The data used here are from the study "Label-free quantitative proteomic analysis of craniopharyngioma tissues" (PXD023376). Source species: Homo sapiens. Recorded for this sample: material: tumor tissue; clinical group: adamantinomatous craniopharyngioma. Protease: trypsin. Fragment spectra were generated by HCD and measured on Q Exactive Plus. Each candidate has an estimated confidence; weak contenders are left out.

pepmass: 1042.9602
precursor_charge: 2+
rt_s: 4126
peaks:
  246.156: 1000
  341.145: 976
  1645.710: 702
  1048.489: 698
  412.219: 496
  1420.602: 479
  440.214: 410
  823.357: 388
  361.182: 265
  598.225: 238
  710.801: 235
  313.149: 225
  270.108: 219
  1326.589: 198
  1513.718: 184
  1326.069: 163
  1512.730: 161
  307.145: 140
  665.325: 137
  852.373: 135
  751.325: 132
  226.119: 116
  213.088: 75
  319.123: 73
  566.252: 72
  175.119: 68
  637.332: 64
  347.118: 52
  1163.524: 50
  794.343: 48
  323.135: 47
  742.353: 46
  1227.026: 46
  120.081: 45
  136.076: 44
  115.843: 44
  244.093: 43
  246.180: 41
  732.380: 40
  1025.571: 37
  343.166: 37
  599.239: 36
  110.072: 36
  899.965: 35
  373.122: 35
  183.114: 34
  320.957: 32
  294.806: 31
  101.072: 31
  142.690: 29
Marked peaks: 341.145 is b4, 1645.710 is y15, 1048.489 is y9, 412.219 is a5, 1420.602 is y12, 440.214 is b5, 823.357 is y15^2, 598.225 is int. PGAPC(+57.02)D, 710.801 is y12^2, 313.149 is a4, 270.108 is b3, 307.145 is y2, 665.325 is b8, 852.373 is y7, 751.325 is y6, 226.119 is int. PGA, 213.088 is b2, 566.252 is y4, 637.332 is a8, 1163.524 is y10, 323.135 is b4-H2O, 244.093 is int. DGA, 101.072 is imm Q
Likeliest peptide: PDGAVPGAPC(+57.02)DPVTGQC(+57.02)VC(+57.02)K
Match confidence: 0.99
Lower-ranked matches: n/a
Calculated mass: 2083.9125 Da
Share of listed intensity explained: 68%
Backbone bonds with an ion: 11 of 19
Species: Homo sapiens
Precursor neutral mass: 2083.906 Da
Residues the ladder does not order: P1-D2, P6-A8, P9-C10, P12-V13, G15-Q16, C17-V18, C19-K20